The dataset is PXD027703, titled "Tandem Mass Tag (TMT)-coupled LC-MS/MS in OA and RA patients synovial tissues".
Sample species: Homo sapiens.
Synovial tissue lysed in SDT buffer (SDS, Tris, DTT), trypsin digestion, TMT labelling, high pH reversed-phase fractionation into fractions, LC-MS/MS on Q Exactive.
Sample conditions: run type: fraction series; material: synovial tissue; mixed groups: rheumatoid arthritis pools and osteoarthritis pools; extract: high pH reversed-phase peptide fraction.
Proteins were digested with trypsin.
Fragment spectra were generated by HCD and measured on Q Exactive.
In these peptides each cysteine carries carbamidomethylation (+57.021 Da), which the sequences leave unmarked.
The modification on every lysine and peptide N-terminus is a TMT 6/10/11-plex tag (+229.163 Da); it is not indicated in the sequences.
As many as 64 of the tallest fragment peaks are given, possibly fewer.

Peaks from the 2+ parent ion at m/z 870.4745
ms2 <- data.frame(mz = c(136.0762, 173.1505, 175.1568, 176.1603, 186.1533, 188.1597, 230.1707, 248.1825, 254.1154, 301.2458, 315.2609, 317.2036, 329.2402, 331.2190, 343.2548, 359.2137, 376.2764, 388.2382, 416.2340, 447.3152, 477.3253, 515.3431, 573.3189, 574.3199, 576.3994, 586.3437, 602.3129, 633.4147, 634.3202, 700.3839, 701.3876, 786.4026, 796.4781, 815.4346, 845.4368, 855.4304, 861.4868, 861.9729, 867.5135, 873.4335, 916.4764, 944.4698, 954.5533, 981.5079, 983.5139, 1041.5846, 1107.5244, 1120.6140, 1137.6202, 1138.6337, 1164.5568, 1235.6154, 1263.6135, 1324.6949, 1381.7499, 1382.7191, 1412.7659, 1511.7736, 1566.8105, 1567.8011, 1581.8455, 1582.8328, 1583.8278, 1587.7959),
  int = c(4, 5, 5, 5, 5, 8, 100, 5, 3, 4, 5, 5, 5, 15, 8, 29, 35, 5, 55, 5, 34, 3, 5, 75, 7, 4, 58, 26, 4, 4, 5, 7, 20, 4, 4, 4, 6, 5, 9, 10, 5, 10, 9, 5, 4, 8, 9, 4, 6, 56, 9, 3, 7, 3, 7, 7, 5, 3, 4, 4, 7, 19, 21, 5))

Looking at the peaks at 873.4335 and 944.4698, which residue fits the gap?
The peaks are 71.0363 apart, matching alanine (A) with residue mass 71.0371.

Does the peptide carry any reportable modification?
No modification to report.

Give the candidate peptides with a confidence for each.
EGWPSSAYGVTK (confidence 0.99)

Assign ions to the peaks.
136.0762 -> imm Y | 230.1707 -> intact tag | 331.2190 -> a1 | 359.2137 -> b1 | 376.2764 -> y1 | 388.2382 -> a2 | 416.2340 -> b2 | 477.3253 -> y2 | 574.3199 -> a3 | 576.3994 -> y3 | 602.3129 -> b3 | 633.4147 -> y4 | 786.4026 -> b5 | 796.4781 -> y5 | 845.4368 -> a6 | 855.4304 -> b6-18 | 861.9729 -> p-17^2 | 867.5135 -> y6 | 873.4335 -> b6 | 916.4764 -> a7 | 944.4698 -> b7 | 954.5533 -> y7 | 1041.5846 -> y8 | 1107.5244 -> b8 | 1120.6140 -> y9-18 | 1138.6337 -> y9 | 1164.5568 -> b9 | 1263.6135 -> b10 | 1324.6949 -> y10 | 1381.7499 -> y11

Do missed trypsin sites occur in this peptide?
None present.